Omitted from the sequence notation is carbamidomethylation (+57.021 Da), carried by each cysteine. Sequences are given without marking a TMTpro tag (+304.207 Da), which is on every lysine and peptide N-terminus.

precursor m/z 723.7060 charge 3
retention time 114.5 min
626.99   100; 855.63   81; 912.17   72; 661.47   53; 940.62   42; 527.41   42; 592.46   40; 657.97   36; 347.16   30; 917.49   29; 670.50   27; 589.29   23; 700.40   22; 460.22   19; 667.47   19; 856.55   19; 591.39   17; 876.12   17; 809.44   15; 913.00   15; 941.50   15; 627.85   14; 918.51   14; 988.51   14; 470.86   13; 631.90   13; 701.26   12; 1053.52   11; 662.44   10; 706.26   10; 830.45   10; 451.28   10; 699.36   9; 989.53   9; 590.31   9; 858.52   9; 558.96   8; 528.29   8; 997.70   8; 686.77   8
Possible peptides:
  ELMMMLQASLQEIGDR (99%)
Modified residues: only the fixed ones; Molecular formula: C85[13C]7H158N22[15N]2O29S3; Theoretical neutral mass: 2168.0964 Da; Mass error: -0.1 ppm; Matched intensity: 68%; Cleavages seen: 10 of 15; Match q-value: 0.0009; Protein: Centromere/kinetochore protein zw10 homolog (ZW10, O43264); Position in protein: 725-740; Species: Homo sapiens; Precursor neutral mass: 2168.096 Da; Order not shown by the fragments: E1-M4, L10-Q11, D15-R16
Peak annotations: 347.16 -> y3; 460.22 -> y4; 589.29 -> y5; 830.45 -> y7; 917.49 -> y8; 988.51 -> y9; 558.96 -> y10^2; 809.44 -> b4; 470.86 -> b5^2; 1053.52 -> b6; 527.41 -> b6^2; 626.99 -> b8^2; 670.50 -> b9^2; 855.63 -> b12^2; 912.17 -> b13^2; 940.62 -> b14^2; 699.36 -> y6-H2O; 661.47 -> b9-H2O^2; 590.31 -> y5 13C; 918.51 -> y8 13C; 989.53 -> y9 13C

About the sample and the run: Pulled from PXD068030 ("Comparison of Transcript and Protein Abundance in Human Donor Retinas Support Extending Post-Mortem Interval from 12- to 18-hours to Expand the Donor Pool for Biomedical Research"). Material from Homo sapiens was analysed. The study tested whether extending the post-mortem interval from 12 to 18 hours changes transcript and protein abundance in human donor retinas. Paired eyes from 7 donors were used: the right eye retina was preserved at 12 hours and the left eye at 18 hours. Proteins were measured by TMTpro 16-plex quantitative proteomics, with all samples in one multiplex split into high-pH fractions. The digesting enzyme was trypsin. Fragmentation: CID; instrument: Orbitrap Eclipse. Low-resolution MS/MS; allow 0.5 m/z on fragment masses.